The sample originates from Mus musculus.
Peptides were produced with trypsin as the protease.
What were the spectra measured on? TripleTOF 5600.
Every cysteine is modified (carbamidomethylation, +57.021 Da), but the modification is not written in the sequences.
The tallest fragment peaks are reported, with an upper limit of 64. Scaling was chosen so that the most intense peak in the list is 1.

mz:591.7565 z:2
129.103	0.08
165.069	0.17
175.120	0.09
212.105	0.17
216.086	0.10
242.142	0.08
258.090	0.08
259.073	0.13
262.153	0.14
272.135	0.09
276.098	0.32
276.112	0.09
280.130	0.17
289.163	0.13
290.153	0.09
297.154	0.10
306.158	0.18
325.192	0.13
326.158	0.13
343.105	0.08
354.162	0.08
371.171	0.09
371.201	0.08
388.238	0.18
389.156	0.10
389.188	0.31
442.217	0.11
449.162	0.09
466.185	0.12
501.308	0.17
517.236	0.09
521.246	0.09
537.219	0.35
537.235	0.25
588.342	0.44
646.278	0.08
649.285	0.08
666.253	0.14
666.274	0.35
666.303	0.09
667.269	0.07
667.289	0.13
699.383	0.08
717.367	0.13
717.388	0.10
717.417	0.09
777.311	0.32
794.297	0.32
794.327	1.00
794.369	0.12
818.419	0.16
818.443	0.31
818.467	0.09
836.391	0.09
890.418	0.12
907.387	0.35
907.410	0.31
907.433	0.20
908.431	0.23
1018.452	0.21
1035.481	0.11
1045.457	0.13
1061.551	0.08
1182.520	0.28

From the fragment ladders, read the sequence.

Given a precursor m/z of 591.7565 and a charge of 2+, the neutral mass equals 1181.498 Da.

The y ladder begins at 19.018 (water plus a proton) and is read from the C-terminus:
y1 175.120: +156.102 = R
y2 306.158: +131.038 = M
y3 466.185: +160.027 = C(+57.02)
y4 537.235: +71.050 = A
y5 666.274: +129.039 = E
y6 794.327: +128.053 = Q
y7 907.410: +113.083 = L/I
y8 1035.481: +128.071 = Q
Gap between the last y ion and the whole peptide (MH+): 147.02 = M(+15.99)

Reading the b ions from the N-terminus, with a proton (1.007) as the start:
b2 276.098: +275.091 = maybe M(+15.99) + Q; order not shown
b3 389.188: +113.090 = L/I
b4 517.236: +128.048 = Q
b5 646.278: +129.042 = E

The matching sequence is M[Oxidation]QLQEACMR, which has a calculated mass of 1181.499 Da. Note that the steps do not separate L from I.

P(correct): 99%
Fragment annotation: {"794.327": "y6", "666.274": "y5", "276.098": "b2", "777.311": "y6-NH3", "907.410": "y7", "389.188": "b3", "537.235": "y4", "1018.452": "y8-NH3", "306.158": "y2", "259.073": "b2-NH3", "466.185": "y3", "1035.481": "y8", "389.156": "y6-NH3(2+)", "517.236": "b4", "175.120": "y1", "371.171": "b3-H2O", "449.162": "y3-NH3", "258.090": "b2-H2O", "646.278": "b5"}